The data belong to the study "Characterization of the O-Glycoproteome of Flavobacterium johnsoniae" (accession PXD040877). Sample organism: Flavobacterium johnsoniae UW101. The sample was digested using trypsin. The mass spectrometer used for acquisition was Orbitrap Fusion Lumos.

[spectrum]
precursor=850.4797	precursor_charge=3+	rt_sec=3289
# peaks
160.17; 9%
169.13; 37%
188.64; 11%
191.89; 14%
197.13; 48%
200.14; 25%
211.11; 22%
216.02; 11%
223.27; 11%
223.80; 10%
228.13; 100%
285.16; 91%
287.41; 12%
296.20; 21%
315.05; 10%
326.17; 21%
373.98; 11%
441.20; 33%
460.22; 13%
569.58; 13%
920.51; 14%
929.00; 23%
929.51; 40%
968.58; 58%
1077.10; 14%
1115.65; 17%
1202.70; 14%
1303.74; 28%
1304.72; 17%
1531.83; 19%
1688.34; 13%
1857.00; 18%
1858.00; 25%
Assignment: NLGIPVVPVEDITSFPEILGGRVK [0.90]
Modifications: none; Monoisotopic mass: 2548.4265 Da; Precursor error: -3.6 ppm; Matched intensity: 79%; Organism: Flavobacterium johnsoniae; Neutral mass: 2548.417 Da
Interpreted peaks: 968.58 [y9], 1115.65 [y10], 1202.70 [y11], 1303.74 [y12], 1531.83 [y14], 1857.00 [y17], 929.00 [y17^2], 228.13 [b2], 285.16 [b3], 920.51 [y17-17^2], 211.11 [b2-17], 200.14 [a2], 169.13 [int. PV-28], 197.13 [int. PV], 296.20 [int. PVV], 326.17 [int. PVE], 441.20 [int. PVED], 929.51 [y17^2 M+1], 1858.00 [y17 M+1]